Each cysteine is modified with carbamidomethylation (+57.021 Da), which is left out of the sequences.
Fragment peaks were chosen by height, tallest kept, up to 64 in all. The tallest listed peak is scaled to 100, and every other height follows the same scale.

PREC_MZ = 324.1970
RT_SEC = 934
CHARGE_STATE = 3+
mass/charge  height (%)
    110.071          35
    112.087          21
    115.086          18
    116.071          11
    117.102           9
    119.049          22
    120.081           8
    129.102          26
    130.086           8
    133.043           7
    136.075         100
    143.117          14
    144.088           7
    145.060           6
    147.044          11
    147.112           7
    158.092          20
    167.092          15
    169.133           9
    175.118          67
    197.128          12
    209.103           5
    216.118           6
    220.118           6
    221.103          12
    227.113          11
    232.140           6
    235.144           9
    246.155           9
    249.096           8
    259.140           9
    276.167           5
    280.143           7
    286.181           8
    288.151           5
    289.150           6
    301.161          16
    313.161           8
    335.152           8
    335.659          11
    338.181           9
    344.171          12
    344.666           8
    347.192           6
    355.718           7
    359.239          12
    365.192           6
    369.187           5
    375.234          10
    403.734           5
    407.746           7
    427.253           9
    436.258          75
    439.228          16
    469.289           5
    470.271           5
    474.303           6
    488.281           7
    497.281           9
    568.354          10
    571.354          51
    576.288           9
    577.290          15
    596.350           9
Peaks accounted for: y1 (175.118), y2 (276.167), y3 (375.234), y4 (474.303), y5 (571.354), y5(2+) (286.181), y7(2+) (407.746), y8(2+) (436.258), b5 (497.281), b6 (596.350), y1-17 (158.092), y2-17 (259.140), y6-17(2+) (355.718), y8-18(2+) (427.253), a2 (129.102), a5 (469.289), a6 (568.354), internal GSR (301.161), imm(R-17) (112.087)
Rank 1: VGSRPVVTR
Est. probability: 99%
Could also be: none in contention
PTMs: none
Molecular formula: C41H75N15O12
Theoretical neutral mass: 969.5720 Da
Intensity explained: 41%
Bonds covered: 7 of 8
Stretches of unproven order: S3-R4

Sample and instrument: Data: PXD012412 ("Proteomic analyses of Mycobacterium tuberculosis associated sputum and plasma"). The study's record names Mycobacterium tuberculosis and Homo sapiens. Recorded for this sample: extract: FASP tryptic digest. Digestion of the proteins employed trypsin. Run on Q Exactive, fragmented with HCD.